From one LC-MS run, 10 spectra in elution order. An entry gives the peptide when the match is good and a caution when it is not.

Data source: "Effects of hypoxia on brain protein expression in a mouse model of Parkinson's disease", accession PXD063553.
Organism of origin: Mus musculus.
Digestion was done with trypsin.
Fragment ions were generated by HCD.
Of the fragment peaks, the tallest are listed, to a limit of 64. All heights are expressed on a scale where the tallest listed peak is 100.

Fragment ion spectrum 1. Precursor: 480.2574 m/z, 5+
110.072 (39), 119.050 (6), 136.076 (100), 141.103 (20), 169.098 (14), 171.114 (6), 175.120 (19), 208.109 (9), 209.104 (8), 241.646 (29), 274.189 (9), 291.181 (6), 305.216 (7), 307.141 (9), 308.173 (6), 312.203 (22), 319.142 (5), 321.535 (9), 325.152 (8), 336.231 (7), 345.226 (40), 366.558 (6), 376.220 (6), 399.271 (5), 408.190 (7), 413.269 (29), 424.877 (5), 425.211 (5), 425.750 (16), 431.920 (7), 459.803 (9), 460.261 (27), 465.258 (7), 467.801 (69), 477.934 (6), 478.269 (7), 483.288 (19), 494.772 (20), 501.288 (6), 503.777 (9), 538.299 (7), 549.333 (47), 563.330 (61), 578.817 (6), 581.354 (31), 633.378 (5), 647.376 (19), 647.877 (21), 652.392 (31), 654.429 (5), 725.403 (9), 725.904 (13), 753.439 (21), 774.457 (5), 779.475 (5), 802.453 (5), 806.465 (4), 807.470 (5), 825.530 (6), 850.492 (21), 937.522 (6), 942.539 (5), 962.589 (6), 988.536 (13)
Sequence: (tmtpro)-PIRPGHYPASS(ph)PTAVHAVR (moderate); or (tmtpro)-PIRPGHYPAS(ph)SPTAVHAVR (very low)
The site of the modification is ambiguous.
Fragment ions, taking the likeliest candidate:
  136.076 Imm-Y
  563.330 b7^2
  345.226 y3
  110.072 Imm-H
  652.392 y6
  581.354 y5
  413.269 b5^2
  241.646 y4^2
  460.261 y9-98^2
  850.492 y8
  647.877 b9^2 M+1
  753.439 y7
  141.103 int. PA-28
  175.120 y1
  647.376 b9^2
  425.750 y8^2
  169.098 int. PA
  725.904 b11-98^2 M+1
  725.403 b11-98^2
  274.189 y2
  321.535 b6^3
  503.777 y10-98^2
  209.104 int. HA
  336.231 b3^2
  431.920 b9^3
  305.216 whole tag
  465.258 y4-17
  308.173 int. AVH
  962.589 b6
  291.181 y5^2
  825.530 b5
  171.114 int. AV
  654.429 b3-17
  425.211 y12^3 M+1
  424.877 y12^3

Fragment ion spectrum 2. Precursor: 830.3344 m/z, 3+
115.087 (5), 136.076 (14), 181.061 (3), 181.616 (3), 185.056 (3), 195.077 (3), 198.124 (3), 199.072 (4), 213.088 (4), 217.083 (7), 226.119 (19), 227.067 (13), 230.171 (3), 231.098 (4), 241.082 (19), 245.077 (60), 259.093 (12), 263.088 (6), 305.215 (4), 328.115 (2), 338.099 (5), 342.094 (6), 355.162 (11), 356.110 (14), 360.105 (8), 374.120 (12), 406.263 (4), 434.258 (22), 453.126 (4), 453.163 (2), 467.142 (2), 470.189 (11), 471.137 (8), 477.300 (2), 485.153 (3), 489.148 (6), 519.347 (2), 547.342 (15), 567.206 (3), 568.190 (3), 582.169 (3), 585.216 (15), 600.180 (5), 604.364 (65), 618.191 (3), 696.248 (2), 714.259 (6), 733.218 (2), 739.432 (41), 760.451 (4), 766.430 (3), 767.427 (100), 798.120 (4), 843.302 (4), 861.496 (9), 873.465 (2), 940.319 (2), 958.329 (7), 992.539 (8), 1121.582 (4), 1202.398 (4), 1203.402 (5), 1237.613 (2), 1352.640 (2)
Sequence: (tmtpro)-ELGYPQEDDEEDEDEEED (high)
Bond coverage: 7 of 17
Source protein: Protein phosphatase 1 regulatory subunit 1B (Ppp1r1b, Q60829)
Position in protein: 108-125
Specificity: one end was not made by the enzyme
Fragment ions:
  767.427 b4
  604.364 b3
  245.077 y2-18
  739.432 a4
  434.258 b1
  241.082 int. EE-18
  226.119 int. PQ
  585.216 int. PQEDD
  547.342 b2
  136.076 Imm-Y
  259.093 int. EE
  374.120 y3-18
  470.189 int. PQED
  355.162 int. PQE
  992.539 b6
  360.105 int. EDD
  714.259 int. PQEDDE
  263.088 y2
  489.148 int. EDDE
  342.094 int. EDD-18
  406.263 a1
  231.098 int. EE-28
  1121.582 b7
  305.215 whole tag
  618.191 y5-18
  198.124 int. PQ-28
  519.347 a2

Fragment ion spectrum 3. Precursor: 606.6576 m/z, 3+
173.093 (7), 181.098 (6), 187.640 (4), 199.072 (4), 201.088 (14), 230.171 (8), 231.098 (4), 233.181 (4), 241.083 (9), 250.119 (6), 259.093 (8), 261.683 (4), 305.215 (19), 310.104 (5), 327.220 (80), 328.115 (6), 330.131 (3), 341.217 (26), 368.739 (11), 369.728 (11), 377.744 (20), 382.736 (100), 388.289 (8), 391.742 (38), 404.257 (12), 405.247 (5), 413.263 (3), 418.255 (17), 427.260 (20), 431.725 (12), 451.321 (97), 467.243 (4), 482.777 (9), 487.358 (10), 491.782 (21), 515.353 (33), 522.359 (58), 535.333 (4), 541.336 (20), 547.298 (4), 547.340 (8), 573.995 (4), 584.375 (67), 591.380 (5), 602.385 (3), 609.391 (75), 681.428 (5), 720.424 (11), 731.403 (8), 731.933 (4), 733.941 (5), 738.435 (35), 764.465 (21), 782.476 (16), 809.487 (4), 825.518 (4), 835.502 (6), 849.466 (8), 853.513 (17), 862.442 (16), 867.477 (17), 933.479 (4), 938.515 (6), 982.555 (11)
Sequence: (tmtpro)-PLS(ph)PTAEESAK(tmtpro) (very high)
Bond coverage: 7 of 10
Source protein: Protein bassoon (Bsn, O88737)
Position in protein: 2864-2874
Fragment ions:
  451.321 y1
  609.391 y3
  584.375 b3-98
  522.359 y2
  738.435 y4
  515.353 b2
  305.215 whole tag
  853.513 b6-98
  867.477 y5
  782.476 b5-98
  862.442 b5-18
  201.088 int. AE
  720.424 y4-18
  982.555 b7-98
  487.358 a2
  241.083 int. EE-18
  259.093 int. EE
  849.466 y5-18
  173.093 int. TA
  938.515 y6
  681.428 b4-98
  591.380 y3-18
  933.479 b6-18
  231.098 int. EE-28
  261.683 y2^2
  573.995 prec-98^3
  330.131 int. AEE

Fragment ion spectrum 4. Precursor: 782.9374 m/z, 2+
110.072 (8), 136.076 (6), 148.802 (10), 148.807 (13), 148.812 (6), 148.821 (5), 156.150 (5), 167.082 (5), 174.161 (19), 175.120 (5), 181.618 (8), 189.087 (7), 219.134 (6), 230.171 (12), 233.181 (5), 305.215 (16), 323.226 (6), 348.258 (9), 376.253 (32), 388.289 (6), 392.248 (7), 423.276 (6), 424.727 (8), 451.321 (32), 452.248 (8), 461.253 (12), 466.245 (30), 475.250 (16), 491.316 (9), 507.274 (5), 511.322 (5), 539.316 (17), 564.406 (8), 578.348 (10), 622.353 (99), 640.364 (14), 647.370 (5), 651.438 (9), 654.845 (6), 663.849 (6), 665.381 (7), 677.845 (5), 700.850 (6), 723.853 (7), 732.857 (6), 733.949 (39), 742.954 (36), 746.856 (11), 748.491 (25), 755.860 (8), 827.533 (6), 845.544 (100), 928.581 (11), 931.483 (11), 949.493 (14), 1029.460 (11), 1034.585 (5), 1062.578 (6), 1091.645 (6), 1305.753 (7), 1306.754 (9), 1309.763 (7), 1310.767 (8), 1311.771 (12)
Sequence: (tmtpro)-AYT(ph)PPSLK(tmtpro) (very high)
Bond coverage: 7 of 7
Source protein: Protein phosphatase 1 regulatory subunit 1B (Ppp1r1b, Q60829)
Position in protein: 73-80
Specificity: one end was not made by the enzyme
Fragment ions:
  845.544 y5
  622.353 b3-98
  733.949 prec-98^2
  451.321 y1
  376.253 b1
  748.491 y4
  539.316 b2
  305.215 whole tag
  928.581 y6-98
  651.438 y3
  348.258 a1
  564.406 y2
  1091.645 y7-98
  136.076 Imm-Y
  827.533 y5-18
  423.276 y5^2
  511.322 a2

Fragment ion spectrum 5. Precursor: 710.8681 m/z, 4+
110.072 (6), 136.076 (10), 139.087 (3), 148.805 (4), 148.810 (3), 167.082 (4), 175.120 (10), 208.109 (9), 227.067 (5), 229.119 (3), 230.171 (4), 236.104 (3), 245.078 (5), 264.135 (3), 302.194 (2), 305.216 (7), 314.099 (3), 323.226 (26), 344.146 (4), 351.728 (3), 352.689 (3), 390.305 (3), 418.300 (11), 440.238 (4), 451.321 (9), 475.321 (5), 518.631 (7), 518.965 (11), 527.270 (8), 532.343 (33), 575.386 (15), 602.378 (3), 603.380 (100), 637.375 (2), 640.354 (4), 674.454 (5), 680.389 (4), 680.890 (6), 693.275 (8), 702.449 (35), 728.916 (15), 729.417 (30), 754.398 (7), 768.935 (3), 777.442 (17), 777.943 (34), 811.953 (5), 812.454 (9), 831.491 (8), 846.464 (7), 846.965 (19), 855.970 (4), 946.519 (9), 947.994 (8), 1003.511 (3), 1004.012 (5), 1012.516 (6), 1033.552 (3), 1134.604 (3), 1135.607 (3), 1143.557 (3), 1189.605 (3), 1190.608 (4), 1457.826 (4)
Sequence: no confident match

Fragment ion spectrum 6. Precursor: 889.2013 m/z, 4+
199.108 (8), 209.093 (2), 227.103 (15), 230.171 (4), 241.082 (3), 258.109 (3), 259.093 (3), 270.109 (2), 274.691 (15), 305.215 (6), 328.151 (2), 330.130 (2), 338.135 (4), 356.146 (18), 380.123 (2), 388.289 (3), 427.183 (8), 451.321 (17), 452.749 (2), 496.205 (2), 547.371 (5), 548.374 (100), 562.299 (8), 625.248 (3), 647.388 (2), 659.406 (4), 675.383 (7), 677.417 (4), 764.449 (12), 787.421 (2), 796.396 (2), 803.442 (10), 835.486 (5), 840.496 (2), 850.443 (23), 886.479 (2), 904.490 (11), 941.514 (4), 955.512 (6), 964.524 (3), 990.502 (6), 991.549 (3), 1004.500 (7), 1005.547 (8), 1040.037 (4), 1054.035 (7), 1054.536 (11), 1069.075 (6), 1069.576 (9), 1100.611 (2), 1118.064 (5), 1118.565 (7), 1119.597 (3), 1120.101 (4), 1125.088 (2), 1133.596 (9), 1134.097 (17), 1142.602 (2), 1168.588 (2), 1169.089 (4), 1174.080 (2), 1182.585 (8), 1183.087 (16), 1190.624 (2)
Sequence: (tmtpro)-PC(cam)LQTPVTSERGS(ph)PIVQEPEEASEPK(tmtpro) (high)
Bond coverage: 16 of 25
Source protein: Ankyrin-2 (Ank2, Q8C8R3)
Position in protein: 3752-3777
Fragment ions:
  548.374 y2
  850.443 b13-98^2
  356.146 int. EPE
  1134.097 b18-98^2 M+1
  451.321 y1
  1183.087 b18^2 M+1
  227.103 int. EP
  274.691 y2^2
  764.449 y4
  904.490 b5
  1054.536 b16^2 M+1
  803.442 b4
  1069.576 b17-98^2 M+1
  1133.596 b18-98^2
  562.299 b2
  1182.585 b18^2
  199.108 int. TP
  427.183 int. PEEA
  675.383 b3
  1118.565 b17^2 M+1
  1054.035 b16^2
  1004.500 b15^2
  955.512 b15-98^2
  1069.075 b17-98^2
  305.215 whole tag
  1118.064 b17^2
  835.486 y5
  338.135 int. EPE-18
  659.406 y3-18
  677.417 y3
  259.093 int. EE
  241.082 int. EE-18
  964.524 y6
  258.109 int. QE
  209.093 int. EP-18
  647.388 a3
  1174.080 b18-17^2
  330.130 int. EEA
  1190.624 y8
  787.421 b11^2
  1100.611 b7
  886.479 b5-18

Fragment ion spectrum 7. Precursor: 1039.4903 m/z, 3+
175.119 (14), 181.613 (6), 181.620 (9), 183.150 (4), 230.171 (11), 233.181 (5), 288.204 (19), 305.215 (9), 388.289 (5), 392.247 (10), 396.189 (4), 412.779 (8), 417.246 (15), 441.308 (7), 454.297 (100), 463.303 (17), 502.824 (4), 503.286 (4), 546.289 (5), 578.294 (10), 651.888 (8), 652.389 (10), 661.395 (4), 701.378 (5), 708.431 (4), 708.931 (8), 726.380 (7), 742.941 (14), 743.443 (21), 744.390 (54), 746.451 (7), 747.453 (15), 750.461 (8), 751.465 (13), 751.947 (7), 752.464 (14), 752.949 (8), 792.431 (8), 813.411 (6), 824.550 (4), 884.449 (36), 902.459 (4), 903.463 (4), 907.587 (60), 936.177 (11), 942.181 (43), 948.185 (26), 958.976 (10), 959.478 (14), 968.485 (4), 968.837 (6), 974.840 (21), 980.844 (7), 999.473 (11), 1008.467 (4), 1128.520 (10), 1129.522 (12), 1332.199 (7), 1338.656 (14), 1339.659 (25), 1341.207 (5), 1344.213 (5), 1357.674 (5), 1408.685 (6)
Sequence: (tmtpro)-SK(tmtpro)T(ph)PPSNLS(ph)PIEDAS(ph)PTEELR (very high)
Bond coverage: 8 of 20
Source protein: Protein bassoon (Bsn, O88737)
Position in protein: 1100-1120
Fragment ions:
  454.297 b3-98^2
  907.587 b3-98
  744.390 y6
  884.449 y8-98
  288.204 y2
  417.246 y3
  1338.656 y12-98
  175.119 y1
  1129.522 y10-98 M+1
  999.473 y9-98
  1128.520 y10-98
  392.247 b1
  652.389 b7-98^2 M+1
  305.215 whole tag
  651.888 b7-98^2
  412.779 b2^2
  726.380 y6-18
  813.411 y7-98
  546.289 y4
  503.286 b3^2
  824.550 b2
  708.431 b8-98^2
  396.189 int. PPSN
  502.824 b4-98^2

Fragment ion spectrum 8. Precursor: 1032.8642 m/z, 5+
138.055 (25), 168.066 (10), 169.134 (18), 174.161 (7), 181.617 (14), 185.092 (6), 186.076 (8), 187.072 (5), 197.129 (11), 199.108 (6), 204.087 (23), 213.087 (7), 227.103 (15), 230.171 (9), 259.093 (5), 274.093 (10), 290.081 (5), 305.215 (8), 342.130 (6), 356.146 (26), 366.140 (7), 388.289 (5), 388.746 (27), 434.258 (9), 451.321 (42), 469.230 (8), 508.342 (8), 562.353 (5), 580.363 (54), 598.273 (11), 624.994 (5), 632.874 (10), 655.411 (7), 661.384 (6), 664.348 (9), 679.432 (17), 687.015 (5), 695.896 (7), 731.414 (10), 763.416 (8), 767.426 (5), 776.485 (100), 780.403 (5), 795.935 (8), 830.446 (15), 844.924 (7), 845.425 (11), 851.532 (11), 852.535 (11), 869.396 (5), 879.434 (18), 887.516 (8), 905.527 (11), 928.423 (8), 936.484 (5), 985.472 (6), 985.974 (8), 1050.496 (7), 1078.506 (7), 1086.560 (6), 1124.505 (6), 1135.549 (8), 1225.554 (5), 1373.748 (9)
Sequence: (tmtpro)-ETEVS(ph)K(tmtpro)GS(ph)AES(ph)PDEGITTTEGEGEC(cam)EQTPEELEPVEK(tmtpro) (moderate); or (tmtpro)-ETEVS(ph)K(tmtpro)GS(ph)AESPDEGITTTEGEGEC(cam)EQT(ph)PEELEPVEK(tmtpro) (very low)
The site of the modification is ambiguous.
Fragment ions, taking the likeliest candidate:
  776.485 y4
  580.363 y2
  451.321 y1
  388.746 y4^2
  356.146 int. PEE
  169.134 int. PV-28
  679.432 y3
  227.103 int. PE
  197.129 int. PV
  905.527 y5
  845.425 b10-98^2 M+1
  598.273 int. PEELE
  632.874 b6-98^2
  434.258 b1
  1373.748 y9
  664.348 b3
  305.215 whole tag
  469.230 int. PEEL
  763.416 b4
  887.516 y5-18
  928.423 b11-98^2
  213.087 int. PD
  844.924 b10-98^2
  199.108 int. TP
  185.092 int. PD-28
  342.130 int. PDE
  661.384 b7-98^2
  562.353 y2-18
  780.403 b9-98^2
  290.081 int. EC(cam)
  187.072 int. EG
  259.093 int. EE

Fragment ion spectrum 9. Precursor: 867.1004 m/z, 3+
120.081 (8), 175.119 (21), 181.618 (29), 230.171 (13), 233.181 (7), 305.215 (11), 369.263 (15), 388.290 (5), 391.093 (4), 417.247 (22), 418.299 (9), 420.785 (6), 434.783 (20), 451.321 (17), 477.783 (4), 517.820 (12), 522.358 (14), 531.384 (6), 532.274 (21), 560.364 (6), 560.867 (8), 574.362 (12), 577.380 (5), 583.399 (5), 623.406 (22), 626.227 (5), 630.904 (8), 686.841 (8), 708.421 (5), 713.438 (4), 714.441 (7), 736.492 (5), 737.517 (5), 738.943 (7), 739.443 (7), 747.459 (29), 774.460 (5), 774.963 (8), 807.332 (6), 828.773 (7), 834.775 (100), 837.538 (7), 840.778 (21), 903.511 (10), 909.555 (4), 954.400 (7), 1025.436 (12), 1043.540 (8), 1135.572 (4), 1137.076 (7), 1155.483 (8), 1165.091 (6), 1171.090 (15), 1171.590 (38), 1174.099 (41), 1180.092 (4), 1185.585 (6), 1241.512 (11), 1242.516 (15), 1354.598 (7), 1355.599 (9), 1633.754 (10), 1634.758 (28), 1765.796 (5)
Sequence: (tmtpro)-K(tmtpro)MPS(ph)LLSEAFC(cam)DDLER (very high)
Bond coverage: 10 of 15
Source protein: Serine/threonine-protein kinase LMTK1 (Aatk, Q80YE4)
Position in protein: 1203-1218
Specificity: one end was not made by the enzyme
Fragment ions:
  417.247 y3
  532.274 y4
  175.119 y1
  434.783 b2^2
  1242.516 y10 M+1
  369.263 b1^2
  1025.436 y8
  517.820 b4-98^2
  574.362 b5-98^2
  1241.512 y10
  305.215 whole tag
  1633.754 y14-98
  1355.599 y11 M+1
  630.904 b6-98^2
  120.081 Imm-F
  774.963 b9-98^2 M+1
  954.400 y7
  739.443 b8-98^2 M+1
  1354.598 y11
  738.943 b8-98^2
  807.332 y6
  737.517 b1
  774.460 b9-98^2
  391.093 int. C(cam)DD

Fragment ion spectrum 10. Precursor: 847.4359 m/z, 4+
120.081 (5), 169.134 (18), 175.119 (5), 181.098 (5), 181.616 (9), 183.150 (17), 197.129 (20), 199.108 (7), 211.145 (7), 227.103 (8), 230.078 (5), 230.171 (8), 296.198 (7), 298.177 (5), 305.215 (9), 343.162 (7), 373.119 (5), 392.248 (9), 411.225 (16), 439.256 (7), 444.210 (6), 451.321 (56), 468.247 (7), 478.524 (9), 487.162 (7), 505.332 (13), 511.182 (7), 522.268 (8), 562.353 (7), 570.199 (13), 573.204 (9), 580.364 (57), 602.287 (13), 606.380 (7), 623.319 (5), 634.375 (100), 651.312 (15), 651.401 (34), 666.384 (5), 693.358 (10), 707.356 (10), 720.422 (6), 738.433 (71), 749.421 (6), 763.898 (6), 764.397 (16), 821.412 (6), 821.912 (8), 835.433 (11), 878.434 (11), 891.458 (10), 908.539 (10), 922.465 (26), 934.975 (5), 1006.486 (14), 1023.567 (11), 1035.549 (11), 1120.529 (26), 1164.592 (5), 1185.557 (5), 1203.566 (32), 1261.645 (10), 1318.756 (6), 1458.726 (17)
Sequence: (tmtpro)-SLEPC(cam)DNT(ph)PIIDNITPVVDGISAEK(tmtpro) picked at isotope +1 (very high)
Bond coverage: 13 of 24
Fragment ions:
  634.375 b3
  738.433 y4
  580.364 y2
  451.321 y1
  651.401 y3
  1203.566 b8-98
  1120.529 b7
  197.129 int. PV
  169.134 int. PV-28
  183.150 int. PI-28
  411.225 int. PVVD
  1006.486 b6
  505.332 b2
  1023.567 y7
  891.458 b5
  908.539 y6
  392.248 b1
  305.215 whole tag
  227.103 int. EP
  343.162 int. IDN
  468.247 int. PVVDG
  199.108 int. TP
  562.353 y2-18
  606.380 a3
  439.256 int. PIID
  296.198 int. PVV
  211.145 int. PI
  487.162 int. PC(cam)DN
  1318.756 y10
  444.210 int. DNIT
  720.422 y4-18
  666.384 int. PIIDNI
  373.119 int. PC(cam)D
  230.078 int. DN
  181.098 int. TP-18
  298.177 int. TPV